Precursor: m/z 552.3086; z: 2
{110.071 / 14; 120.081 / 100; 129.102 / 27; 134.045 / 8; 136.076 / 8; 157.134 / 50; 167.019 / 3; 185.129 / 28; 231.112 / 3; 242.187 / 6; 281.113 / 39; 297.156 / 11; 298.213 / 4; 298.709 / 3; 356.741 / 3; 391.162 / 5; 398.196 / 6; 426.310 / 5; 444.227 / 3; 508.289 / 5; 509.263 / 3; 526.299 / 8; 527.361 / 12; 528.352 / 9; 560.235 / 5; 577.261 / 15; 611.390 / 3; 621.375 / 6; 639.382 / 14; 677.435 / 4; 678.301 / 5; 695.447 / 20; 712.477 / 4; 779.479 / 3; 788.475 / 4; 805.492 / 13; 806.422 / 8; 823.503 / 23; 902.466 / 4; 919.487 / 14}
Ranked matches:
1) ALLKTPAQFD (confident)
Modified residues: none
Elemental formula: C51H82N12O15
Precursor mass error: +0.4 ppm
Share of listed intensity explained: 72%
Bond coverage: 7 of 9
From protein: Annexin A1 (ANXA1, P04083)
Species: Homo sapiens
Neutral mass: 1102.603 Da
Annotation:
{110.071 / 14 ?; 120.081 / 100 immonium F; 129.102 / 27 ?; 134.045 / 8 y1; 136.076 / 8 ?; 157.134 / 50 a2; 167.019 / 3 ?; 185.129 / 28 b2; 231.112 / 3 ?; 242.187 / 6 internal LK; 281.113 / 39 y2; 297.156 / 11 internal PAQ; 298.213 / 4 b3; 298.709 / 3 ?; 356.741 / 3 ?; 391.162 / 5 y3-H2O; 398.196 / 6 ?; 426.310 / 5 b4; 444.227 / 3 internal PAQF; 508.289 / 5 ?; 509.263 / 3 ?; 526.299 / 8 ?; 527.361 / 12 b5; 528.352 / 9 ?; 560.235 / 5 y5-NH3; 577.261 / 15 y5; 611.390 / 3 ?; 621.375 / 6 ?; 639.382 / 14 ?; 677.435 / 4 b7-H2O; 678.301 / 5 ?; 695.447 / 20 b7; 712.477 / 4 ?; 779.479 / 3 ?; 788.475 / 4 ?; 805.492 / 13 b8-H2O; 806.422 / 8 ?; 823.503 / 23 b8; 902.466 / 4 y8-NH3; 919.487 / 14 y8}

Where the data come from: The study's record names Escherichia coli and Homo sapiens. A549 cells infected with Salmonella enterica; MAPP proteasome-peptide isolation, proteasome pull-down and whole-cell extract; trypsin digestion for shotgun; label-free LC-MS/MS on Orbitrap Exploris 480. Sample details: strain: A549; material: cells. The peptides went into the measurement without being digested by a protease. Precursors were fragmented using HCD; instrument: Orbitrap Exploris 480.